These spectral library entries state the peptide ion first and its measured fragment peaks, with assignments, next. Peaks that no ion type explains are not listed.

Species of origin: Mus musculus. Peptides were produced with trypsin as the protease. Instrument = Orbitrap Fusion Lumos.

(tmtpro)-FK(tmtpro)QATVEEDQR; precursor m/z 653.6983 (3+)
(157.108, 14) = y1-H2O;
(175.118, 112) = y1;
(285.167, 43) = y2-H2O;
(286.151, 96) = y2-NH3;
(303.177, 999) = y2;
(305.214, 59) = intact tag;
(418.205, 45) = y3;
(424.288, 21) = a1;
(442.796, 35) = b2 2+;
(452.282, 59) = b1;
(547.246, 51) = y4;
(648.027, 17) = precursor-NH3 3+;
(676.291, 35) = y5;
(775.357, 33) = y6;
(876.406, 51) = y7;
(947.441, 61) = y8;
(984.646, 15) = a3;
(1012.643, 40) = b3;
(1075.500, 47) = y9;
(1083.680, 57) = b4;
(1166.717, 19) = b5-H2O;
(1184.728, 75) = b5;
(1283.800, 27) = b6;
(1412.836, 51) = b7;
(1507.802, 41) = y10;
(1541.885, 38) = b8;
(1656.907, 164) = b9
Confidence: 0.99

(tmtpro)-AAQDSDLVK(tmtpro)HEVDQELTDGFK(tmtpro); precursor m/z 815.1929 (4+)
(110.071, 373) = immonium H;
(120.081, 251) = immonium F;
(267.108, 178) = internal HE;
(305.214, 417) = intact tag;
(376.251, 340) = b1;
(451.320, 999) = y1;
(598.385, 210) = y2;
(634.693, 201) = b12 3+;
(655.410, 718) = y3;
(690.375, 257) = b4;
(760.428, 180) = b9-NH3 2+;
(868.455, 152) = b18 3+;
(871.483, 544) = y5;
(892.431, 552) = b6;
(984.573, 157) = y6;
(1005.515, 313) = b7;
(1536.885, 410) = b9;
(1802.989, 353) = b11;
(2017.091, 273) = b13;
(2145.138, 164) = b14;
(2274.184, 192) = b15
Confidence: 0.99

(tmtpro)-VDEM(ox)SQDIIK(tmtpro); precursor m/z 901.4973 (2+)
(305.214, 314) = intact tag;
(331.125, 44) = internal SQD;
(376.288, 321) = a1;
(404.282, 485) = b1;
(451.320, 999) = y1;
(491.315, 72) = a2;
(519.309, 553) = b2;
(564.404, 479) = y2;
(620.357, 173) = a3;
(648.352, 303) = b3;
(677.488, 411) = y3;
(731.389, 142) = b4-CH4SO;
(792.514, 207) = y4;
(795.387, 85) = b4;
(818.421, 84) = b5-CH4SO;
(903.549, 47) = y5-NH3;
(920.574, 144) = y5;
(946.480, 89) = b6-CH4SO;
(1007.605, 179) = y6;
(1010.479, 36) = b6;
(1061.506, 704) = b7-CH4SO;
(1090.642, 109) = y7-CH4SO;
(1107.495, 32) = b7-H2O;
(1125.504, 280) = b7;
(1174.589, 348) = b8-CH4SO;
(1210.591, 35) = a8;
(1219.684, 124) = y8-CH4SO;
(1238.588, 130) = b8;
(1283.678, 28) = y8;
(1287.675, 233) = b9-CH4SO;
(1334.710, 155) = y9-CH4SO;
(1351.675, 87) = b9;
(1398.707, 42) = y9
Confidence: 0.99

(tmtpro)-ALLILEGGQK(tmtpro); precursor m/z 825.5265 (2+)
(227.174, 40) = internal LL;
(305.213, 313) = intact tag;
(348.255, 148) = a1;
(376.251, 772) = b1;
(451.318, 396) = y1;
(461.339, 94) = a2;
(489.334, 871) = b2;
(562.349, 29) = y2-NH3;
(574.423, 111) = a3;
(579.377, 95) = y2;
(602.418, 999) = b3;
(636.398, 180) = y3;
(687.508, 102) = a4;
(693.420, 619) = y4;
(715.502, 685) = b4;
(800.591, 31) = a5;
(804.453, 54) = y5-H2O;
(822.462, 384) = y5;
(828.586, 348) = b5;
(935.545, 509) = y6;
(957.628, 318) = b6;
(1014.652, 81) = b7;
(1048.631, 234) = y7;
(1071.673, 86) = b8;
(1161.713, 169) = y8;
(1171.737, 28) = a9;
(1199.728, 48) = b9;
(1274.799, 112) = y9
Confidence: 0.99